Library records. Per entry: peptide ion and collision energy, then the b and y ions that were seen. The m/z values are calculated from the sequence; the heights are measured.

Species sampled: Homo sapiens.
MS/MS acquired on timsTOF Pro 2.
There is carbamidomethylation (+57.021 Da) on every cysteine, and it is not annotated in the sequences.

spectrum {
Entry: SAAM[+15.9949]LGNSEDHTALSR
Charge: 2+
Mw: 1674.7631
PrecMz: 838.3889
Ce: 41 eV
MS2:
230.114|87 <b3>
375.235|55 <y3>
377.149|85 <b4>
446.272|51 <y4>
490.233|67 <b5>
547.320|70 <y5>
684.379|54 <y6>
748.329|60 <b8>
799.406|86 <y7>
877.372|55 <b9>
992.399|48 <b10>
1015.480|41 <y9>
1129.523|50 <y10>
1186.545|100 <y11>
1301.543|55 <b13>
1414.627|41 <b14>
}

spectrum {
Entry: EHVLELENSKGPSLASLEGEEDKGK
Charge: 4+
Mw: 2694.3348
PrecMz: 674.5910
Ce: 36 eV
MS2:
267.109|47 <b2>
332.229|38 <y3>
366.177|92 <b3>
447.256|61 <y4>
479.261|44 <b4>
502.748|18 <y9++>
546.264|80 <y10++>
576.299|39 <y5>
590.304|43 <b10++>
608.304|36 <b5>
618.815|83 <b11++>
638.325|30 <y12++>
705.341|22 <y6>
710.857|45 <b13++>
721.388|43 <b6>
730.367|38 <y14++>
758.878|56 <y15++>
762.363|92 <y7>
767.399|43 <b14++>
802.918|53 <b15++>
846.434|18 <b16++>
850.430|37 <b7>
891.405|100 <y8>
964.473|40 <b8>
967.497|22 <b18++>
1004.490|33 <y9>
1044.526|35 <y20++>
1051.505|36 <b9>
1091.521|41 <y10>
1162.559|10 <y11>
}

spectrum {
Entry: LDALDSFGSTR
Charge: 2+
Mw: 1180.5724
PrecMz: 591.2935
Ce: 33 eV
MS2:
229.118|35 <b2>
300.155|60 <b3>
363.199|22 <y3>
420.220|33 <y4>
567.289|6 <y5>
654.321|63 <y6>
769.348|100 <y7>
882.432|25 <y8>
953.469|37 <y9>
1007.468|23 <b10>
1068.496|29 <y10>
}

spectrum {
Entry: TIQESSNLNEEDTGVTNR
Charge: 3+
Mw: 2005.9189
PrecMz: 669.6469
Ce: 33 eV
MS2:
390.210|86 <y3>
472.240|92 <b4>
546.299|79 <y5>
559.272|100 <b5>
647.347|86 <y6>
760.347|58 <b7>
762.374|77 <y7>
891.417|49 <y8>
1134.502|59 <y10>
}

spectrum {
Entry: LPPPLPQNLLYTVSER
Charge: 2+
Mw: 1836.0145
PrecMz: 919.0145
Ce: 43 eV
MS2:
490.262|98 <y4>
518.334|68 <b5>
867.457|100 <y7>
1222.643|32 <y10>
1626.885|25 <y14>
}

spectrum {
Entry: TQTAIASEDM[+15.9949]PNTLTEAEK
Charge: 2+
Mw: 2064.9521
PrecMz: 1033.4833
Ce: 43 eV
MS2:
402.198|65 <b4>
476.235|94 <y4>
515.282|92 <b5>
577.283|100 <y5>
586.320|78 <b6>
673.352|72 <b7>
690.367|69 <y6>
791.415|60 <y7>
802.394|81 <b8>
917.421|65 <b9>
1002.510|32 <y9>
1064.456|47 <b10>
1149.546|31 <y10>
1264.573|79 <y11>
1551.684|45 <y14>
}

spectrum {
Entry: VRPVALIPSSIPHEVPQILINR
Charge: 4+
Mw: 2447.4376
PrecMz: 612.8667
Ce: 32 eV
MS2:
523.335|25 <b5>
628.414|35 <y5>
636.419|100 <b6>
658.378|42 <y11++>
749.503|52 <b7>
850.478|71 <y15++>
853.525|29 <y7>
1081.636|22 <y9>
1315.748|27 <y11>
}

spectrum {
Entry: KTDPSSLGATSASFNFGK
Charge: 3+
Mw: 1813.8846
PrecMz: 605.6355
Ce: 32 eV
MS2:
204.134|31 <y2>
345.177|26 <b3>
351.203|63 <y3>
385.695|39 <y7++>
393.703|43 <b8++>
429.222|71 <b9++>
442.230|31 <b4>
465.246|57 <y4>
479.746|42 <b10++>
515.254|48 <y10++>
529.262|22 <b5>
612.314|16 <y5>
616.294|100 <b6>
687.338|26 <y14++>
699.346|76 <y6>
729.378|25 <b7>
735.865|25 <y15++>
770.383|34 <y7>
786.399|40 <b8>
857.415|45 <y8>
857.436|15 <b9>
958.463|22 <y9>
958.484|28 <b10>
1029.500|12 <y10>
1045.516|24 <b11>
1086.521|30 <y11>
}

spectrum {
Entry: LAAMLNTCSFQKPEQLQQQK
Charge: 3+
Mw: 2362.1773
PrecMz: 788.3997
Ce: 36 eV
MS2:
256.166|82 <b3>
387.206|27 <b4>
499.767|65 <y8++>
500.290|61 <b5>
531.289|26 <y4>
614.333|44 <b6>
701.378|52 <y11++>
744.894|58 <y12++>
824.909|54 <y13++>
875.411|42 <b8>
875.433|81 <y14++>
932.455|100 <y15++>
988.997|43 <y16++>
998.527|17 <y8>
1054.517|53 <y17++>
1090.035|39 <y18++>
1126.621|38 <y9>
}

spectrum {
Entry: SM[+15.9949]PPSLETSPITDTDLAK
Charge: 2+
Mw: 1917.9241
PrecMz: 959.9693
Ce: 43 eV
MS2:
332.127|52 <b3>
516.212|70 <b5>
547.309|86 <y5>
629.296|61 <b6>
758.339|52 <b7>
763.383|55 <y7>
859.387|36 <b8>
973.520|100 <y9>
1060.552|35 <y10>
1161.600|64 <y11>
1290.642|48 <y12>
}